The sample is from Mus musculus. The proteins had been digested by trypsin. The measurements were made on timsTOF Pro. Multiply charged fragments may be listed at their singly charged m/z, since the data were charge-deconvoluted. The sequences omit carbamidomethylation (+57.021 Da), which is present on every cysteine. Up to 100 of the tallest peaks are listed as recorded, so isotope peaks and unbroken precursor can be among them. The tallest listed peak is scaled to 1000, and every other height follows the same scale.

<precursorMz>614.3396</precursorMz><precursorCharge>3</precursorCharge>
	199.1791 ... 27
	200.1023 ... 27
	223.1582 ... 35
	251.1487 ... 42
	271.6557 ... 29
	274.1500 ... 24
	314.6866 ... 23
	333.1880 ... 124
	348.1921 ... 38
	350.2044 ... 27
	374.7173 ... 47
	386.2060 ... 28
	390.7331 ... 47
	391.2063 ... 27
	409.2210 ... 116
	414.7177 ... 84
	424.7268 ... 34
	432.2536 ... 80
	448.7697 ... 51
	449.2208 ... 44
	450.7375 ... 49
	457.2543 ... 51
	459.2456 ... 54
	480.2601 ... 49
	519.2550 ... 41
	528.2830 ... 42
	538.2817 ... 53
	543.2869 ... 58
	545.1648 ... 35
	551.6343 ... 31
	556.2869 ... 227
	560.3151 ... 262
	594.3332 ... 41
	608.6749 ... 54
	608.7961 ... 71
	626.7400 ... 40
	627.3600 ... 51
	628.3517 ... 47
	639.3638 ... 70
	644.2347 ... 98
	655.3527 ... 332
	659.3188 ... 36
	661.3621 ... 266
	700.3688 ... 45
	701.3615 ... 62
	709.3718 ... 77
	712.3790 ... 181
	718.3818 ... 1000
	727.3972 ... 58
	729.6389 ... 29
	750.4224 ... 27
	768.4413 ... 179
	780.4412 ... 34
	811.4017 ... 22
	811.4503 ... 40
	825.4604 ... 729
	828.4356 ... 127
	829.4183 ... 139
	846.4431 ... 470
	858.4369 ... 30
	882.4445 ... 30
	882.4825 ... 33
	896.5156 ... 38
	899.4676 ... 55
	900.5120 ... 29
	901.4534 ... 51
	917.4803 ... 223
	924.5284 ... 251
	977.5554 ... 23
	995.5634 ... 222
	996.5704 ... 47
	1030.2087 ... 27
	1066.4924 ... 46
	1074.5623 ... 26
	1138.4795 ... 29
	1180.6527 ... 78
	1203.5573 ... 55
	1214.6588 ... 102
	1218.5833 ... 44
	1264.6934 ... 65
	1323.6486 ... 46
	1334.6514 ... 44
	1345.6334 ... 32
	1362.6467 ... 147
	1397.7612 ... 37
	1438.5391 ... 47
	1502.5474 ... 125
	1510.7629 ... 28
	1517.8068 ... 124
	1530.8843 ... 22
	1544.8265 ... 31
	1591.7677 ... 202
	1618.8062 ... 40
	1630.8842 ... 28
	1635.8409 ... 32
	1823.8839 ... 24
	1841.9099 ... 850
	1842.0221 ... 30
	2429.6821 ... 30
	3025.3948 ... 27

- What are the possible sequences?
  VAHTFVIGVAQGTQVTGR [firm]

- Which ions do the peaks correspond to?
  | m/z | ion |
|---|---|
| 200.1023 | internal AQ |
| 271.6557 | y5-H2O^2 |
| 333.1880 | y3 |
| 348.1921 | internal TFV |
| 386.2060 | internal GTQV |
| 391.2063 | b4-H2O |
| 409.2210 | b4 |
| 414.7177 | y8-H2O^2 |
| 432.2536 | y4 |
| 459.2456 | y9^2 |
| 528.2830 | y11-H2O^2 |
| 538.2817 | b5-H2O |
| 543.2869 | y5-NH3 |
| 556.2869 | b5 |
| 560.3151 | y5 |
| 627.3600 | a6 |
| 655.3527 | b6 |
| 661.3621 | y6 |
| 700.3688 | y7-H2O |
| 701.3615 | y7-NH3 |
| 718.3818 | y7 |
| 750.4224 | b7-H2O |
| 768.4413 | b7 |
| 825.4604 | b8 |
| 828.4356 | y8-H2O |
| 829.4183 | y8-NH3 |
| 846.4431 | y8 |
| 899.4676 | y9-H2O |
| 917.4803 | y9 |
| 924.5284 | b9 |
| 977.5554 | b10-H2O |
| 995.5634 | b10 |
| 996.5704 | b10 isotope |
| 1180.6527 | b12 |

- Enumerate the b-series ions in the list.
  b4, b5, b6, b7, b8, b9, b10 and b12.

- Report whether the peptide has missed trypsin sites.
  Missed cleavages: none.

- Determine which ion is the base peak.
  Identity of m/z 718.3818: y7 - the last 7 residues (GTQVTGR), charge 1+.

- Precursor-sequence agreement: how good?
  The m/z calculates to 614.3391, so the error is +0.8 ppm.